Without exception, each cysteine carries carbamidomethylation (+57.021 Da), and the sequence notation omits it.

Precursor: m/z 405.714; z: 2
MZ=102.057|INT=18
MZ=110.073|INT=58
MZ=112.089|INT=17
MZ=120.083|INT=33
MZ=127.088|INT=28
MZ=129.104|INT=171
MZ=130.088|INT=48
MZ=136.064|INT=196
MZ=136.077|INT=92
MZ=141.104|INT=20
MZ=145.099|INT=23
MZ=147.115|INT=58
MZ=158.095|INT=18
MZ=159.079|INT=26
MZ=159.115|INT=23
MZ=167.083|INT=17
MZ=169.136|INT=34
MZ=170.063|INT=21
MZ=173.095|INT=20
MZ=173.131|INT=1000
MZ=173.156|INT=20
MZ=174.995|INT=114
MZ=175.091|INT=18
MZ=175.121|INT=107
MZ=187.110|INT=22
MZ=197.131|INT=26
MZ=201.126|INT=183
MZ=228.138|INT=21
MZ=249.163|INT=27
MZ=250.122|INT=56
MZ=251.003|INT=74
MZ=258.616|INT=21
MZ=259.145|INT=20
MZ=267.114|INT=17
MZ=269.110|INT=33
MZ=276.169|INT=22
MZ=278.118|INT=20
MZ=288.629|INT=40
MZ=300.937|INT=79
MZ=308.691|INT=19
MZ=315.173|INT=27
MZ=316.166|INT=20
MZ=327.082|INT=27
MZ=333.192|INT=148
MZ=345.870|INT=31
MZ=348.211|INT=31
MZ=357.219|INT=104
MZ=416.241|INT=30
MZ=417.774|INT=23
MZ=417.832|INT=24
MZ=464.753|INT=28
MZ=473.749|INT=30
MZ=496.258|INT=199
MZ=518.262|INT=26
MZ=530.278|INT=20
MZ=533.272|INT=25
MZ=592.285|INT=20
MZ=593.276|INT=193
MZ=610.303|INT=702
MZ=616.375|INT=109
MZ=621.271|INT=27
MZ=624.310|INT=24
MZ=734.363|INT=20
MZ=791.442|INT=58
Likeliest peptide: SLNYGTR, almost certain, 98%
PTMs: none
Calculated mass: 809.4032 Da
Share of listed intensity explained: 60%
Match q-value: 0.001
From protein: Type III restriction-modification system DNA endonuclease res (hsdR, A0A1Z5AXF8)
Location: 461-467
Taxon: Carnobacterium maltaromaticum
Observed mass: 809.413 Da
Annotation: 173.131 -> a2, 610.303 -> y5, 496.258 -> y4, 593.276 -> y5-NH3, 201.126 -> b2, 333.192 -> y3, 175.121 -> y1, 136.077 -> Y immonium, 250.122 -> internal-NY-CO, 315.173 -> b3, 159.079 -> internal-GT, 276.169 -> y2, 228.138 -> internal-LN, 259.145 -> y2-NH3, 316.166 -> y3-NH3, 278.118 -> internal-NY, 158.095 -> y1-NH3, 112.089 -> R-NH3 immonium

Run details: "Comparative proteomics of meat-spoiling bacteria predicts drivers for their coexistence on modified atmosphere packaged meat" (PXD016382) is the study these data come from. The sample: material: bacterial cells; medium: meat simulation medium; time: exponential growth phase. Digestion: trypsin. The spectra come from Q Exactive HF-X, and fragmentation was by HCD.